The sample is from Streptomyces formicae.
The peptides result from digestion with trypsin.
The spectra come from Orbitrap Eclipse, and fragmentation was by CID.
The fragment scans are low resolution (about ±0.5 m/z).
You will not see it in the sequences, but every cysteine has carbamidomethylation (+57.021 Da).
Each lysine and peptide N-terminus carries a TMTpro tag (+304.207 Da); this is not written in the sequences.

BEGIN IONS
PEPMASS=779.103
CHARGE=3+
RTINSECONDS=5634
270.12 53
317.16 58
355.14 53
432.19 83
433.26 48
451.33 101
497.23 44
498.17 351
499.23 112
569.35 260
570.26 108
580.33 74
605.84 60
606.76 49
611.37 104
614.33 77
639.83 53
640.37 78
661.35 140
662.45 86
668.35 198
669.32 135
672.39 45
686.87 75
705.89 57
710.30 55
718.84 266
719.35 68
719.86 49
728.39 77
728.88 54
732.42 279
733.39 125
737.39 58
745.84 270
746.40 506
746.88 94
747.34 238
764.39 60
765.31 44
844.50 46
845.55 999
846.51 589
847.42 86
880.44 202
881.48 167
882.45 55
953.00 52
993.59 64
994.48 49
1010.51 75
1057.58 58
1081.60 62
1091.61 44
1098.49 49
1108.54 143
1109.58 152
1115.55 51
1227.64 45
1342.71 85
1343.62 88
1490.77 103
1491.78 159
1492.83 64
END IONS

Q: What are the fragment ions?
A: y3 +AAR = 317.16, y4 +D = 432.19, y5 +H = 569.35, y6 +V = 668.35, y8 +VL = 880.44, y9 +I = 993.59, y10 +D = 1108.54, y11(2+) +I = 611.37, y12(2+) +G = 639.83, y14 +PD = 1490.77, y14(2+) = 746.40, b2 +AG = 433.26, b4 +LD = 661.35, b5 +A = 732.42, b6 +L = 845.55, b8 +PD = 1057.58, b10 +GI = 1227.64, b10(2+) = 614.33, b11 +D = 1342.71, b12(2+) +I = 728.39, b16(2+) = 953.00, b17(2+) +D = 1010.51, y7-NH3 = 764.39, y10-NH3 = 1091.61, b12-H2O(2+) = 719.35, y5 13C = 570.26, b5 13C = 733.39, b6 13C = 846.51, y9 13C = 994.48, b11 13C = 1343.62

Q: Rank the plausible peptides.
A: AGLDALPDGIDIVLVHDAAR (0.99)

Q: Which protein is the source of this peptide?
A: 2-C-methyl-D-erythritol 4-phosphate cytidylyltransferase (ispD, A0A291QAN3), residues 95 to 114.

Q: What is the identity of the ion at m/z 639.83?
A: The peak at m/z 639.83 is the ion y12(2+), which here means the last 12 residues (GIDIVLVHDAAR), charge 2+.

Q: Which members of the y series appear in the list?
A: y3, y4, y5, y6, y8, y9, y10, y11, y12 and y14.

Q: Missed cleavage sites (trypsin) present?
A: None present.